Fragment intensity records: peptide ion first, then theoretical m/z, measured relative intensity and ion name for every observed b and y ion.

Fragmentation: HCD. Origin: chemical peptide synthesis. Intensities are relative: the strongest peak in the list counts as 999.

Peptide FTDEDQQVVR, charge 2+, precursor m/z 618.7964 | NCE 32
175.119	230	y_1
249.123	270	b_2
274.187	190	y_2
364.150	80	b_3
373.256	150	y_3
493.193	30	b_4
501.314	170	y_4
545.262	30	y_9^2+
608.220	20	b_5
629.373	320	y_5
744.400	360	y_6
873.442	310	y_7
988.469	999	y_8
1089.517	280	y_9

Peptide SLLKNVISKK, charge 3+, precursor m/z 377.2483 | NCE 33
147.113	370	y_1
181.624	10	y_3^2+
201.123	350	b_2
238.166	30	y_4^2+
275.208	230	y_2
314.207	180	b_3
328.211	20	b_6^2+
362.240	999	y_3
408.769	270	y_7^2+
442.302	80	b_4
465.311	250	y_8^2+
475.324	480	y_4
521.853	30	y_9^2+
556.345	380	b_5
574.392	160	y_5
655.414	230	b_6
688.435	579	y_6
816.530	140	y_7
929.614	10	y_8

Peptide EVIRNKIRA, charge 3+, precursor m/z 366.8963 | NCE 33
244.171	20	y_4^2+
246.156	180	y_2
301.193	20	y_5^2+
359.240	539	y_3
370.724	300	b_6^2+
379.243	549	y_6^2+
427.266	380	b_7^2+
435.785	999	y_7^2+
485.319	270	y_8^2+
487.335	120	y_4
601.378	160	y_5
612.346	100	b_5
740.441	60	b_6